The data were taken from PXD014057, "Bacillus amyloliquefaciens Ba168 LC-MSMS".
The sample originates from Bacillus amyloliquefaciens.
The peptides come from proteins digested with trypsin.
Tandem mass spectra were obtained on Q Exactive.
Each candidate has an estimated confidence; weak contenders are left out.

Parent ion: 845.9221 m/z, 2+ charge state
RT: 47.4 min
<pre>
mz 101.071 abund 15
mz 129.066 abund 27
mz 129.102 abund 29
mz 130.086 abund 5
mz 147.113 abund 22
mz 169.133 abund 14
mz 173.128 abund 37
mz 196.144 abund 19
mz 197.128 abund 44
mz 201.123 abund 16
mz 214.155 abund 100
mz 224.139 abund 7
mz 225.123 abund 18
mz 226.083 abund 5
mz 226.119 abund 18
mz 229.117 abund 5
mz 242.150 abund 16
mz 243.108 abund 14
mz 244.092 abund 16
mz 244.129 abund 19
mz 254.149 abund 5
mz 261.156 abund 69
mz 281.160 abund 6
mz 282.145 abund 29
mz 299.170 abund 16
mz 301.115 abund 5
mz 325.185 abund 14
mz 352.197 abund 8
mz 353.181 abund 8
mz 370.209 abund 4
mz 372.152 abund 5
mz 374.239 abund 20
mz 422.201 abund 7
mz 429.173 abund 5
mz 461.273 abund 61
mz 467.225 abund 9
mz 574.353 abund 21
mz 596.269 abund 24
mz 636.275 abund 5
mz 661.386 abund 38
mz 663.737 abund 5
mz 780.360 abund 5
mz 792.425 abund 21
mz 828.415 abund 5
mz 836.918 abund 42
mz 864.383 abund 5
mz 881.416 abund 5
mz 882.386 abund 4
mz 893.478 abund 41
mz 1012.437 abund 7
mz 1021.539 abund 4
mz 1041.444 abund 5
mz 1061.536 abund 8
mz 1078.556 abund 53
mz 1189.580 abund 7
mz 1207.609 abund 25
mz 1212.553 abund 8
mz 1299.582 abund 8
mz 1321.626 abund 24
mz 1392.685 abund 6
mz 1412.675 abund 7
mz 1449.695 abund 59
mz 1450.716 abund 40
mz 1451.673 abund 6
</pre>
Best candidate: QIGANEGQTMSLSINK - 99%
PTMs: none | Elemental formula: C69H119N21O26S | Precursor error: -3.5 ppm
Assigned peaks:
ion	m/z
a1	101.071
internal-GA	129.066
y1-H2O	129.102
y1-NH3	130.086
y1	147.113
internal-SL-CO	173.128
internal-SL	201.123
a2	214.155
b2-H2O	224.139
b2-NH3	225.123
internal-NE-H2O	226.083
b2	242.150
internal-GAN	243.108
internal-NE	244.092
y2-NH3	244.129
y2	261.156
b3-H2O	281.160
b3-NH3	282.145
b3	299.170
internal-NEG	301.115
b4-H2O	352.197
b4-NH3	353.181
b4	370.209
internal-GANE	372.152
y3	374.239
internal-NEGQ	429.173
y4	461.273
b5-NH3	467.225
y5	574.353
b6-NH3	596.269
y6	661.386
b8-H2O	780.360
y7	792.425
parent-H2O++	836.918
b9-H2O	881.416
b9-NH3	882.386
y8	893.478
b10-H2O	1012.437
y9	1021.539
y10-NH3	1061.536
y10	1078.556
y11-H2O	1189.580
y11	1207.609
b12-H2O	1212.553
b13-H2O	1299.582
y12	1321.626
y13	1392.685
b14-H2O	1412.675
y14	1449.695